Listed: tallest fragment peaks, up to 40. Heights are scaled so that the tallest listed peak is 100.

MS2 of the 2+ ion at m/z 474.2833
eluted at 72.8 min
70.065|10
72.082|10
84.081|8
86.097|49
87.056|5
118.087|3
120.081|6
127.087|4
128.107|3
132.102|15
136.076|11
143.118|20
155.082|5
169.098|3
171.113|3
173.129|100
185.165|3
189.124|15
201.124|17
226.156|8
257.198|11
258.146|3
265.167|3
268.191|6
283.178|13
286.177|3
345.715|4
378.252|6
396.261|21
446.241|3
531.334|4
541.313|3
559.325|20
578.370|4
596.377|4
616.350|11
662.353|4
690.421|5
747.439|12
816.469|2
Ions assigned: {"y1": 132.10, "y2": 189.12, "y6": 690.42, "y6++": 345.72, "y7": 747.44, "b2": 201.12, "b3": 258.15, "b6": 596.38, "b8": 816.47, "y2-H2O": 171.11, "b6-H2O": 578.37, "a2": 173.13, "internal GP-CO": 127.09, "internal GP": 155.08, "internal PK": 226.16, "internal GPK": 283.18, "internal LGPK": 396.26, "internal PKLYG": 559.33, "immonium P": 70.07, "immonium K-NH3": 84.08, "immonium L/I": 86.10, "immonium Y": 136.08}
Interpretation: SLGPKLYGI [near certain, 99%]
Chemical formula: C45H74N10O12 | Monoisotopic mass: 946.5488 Da | Intensity explained: 76% | Cleavages seen: 5 of 8 | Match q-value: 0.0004 | Organism: Homo sapiens | Precursor neutral mass: 946.552 Da | Residues the ladder does not order: S1-L2, P4-L6

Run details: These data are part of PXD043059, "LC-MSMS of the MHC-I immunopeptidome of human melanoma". The sample was taken from Homo sapiens. There was no protease digestion in this experiment. MS used: orbitrap.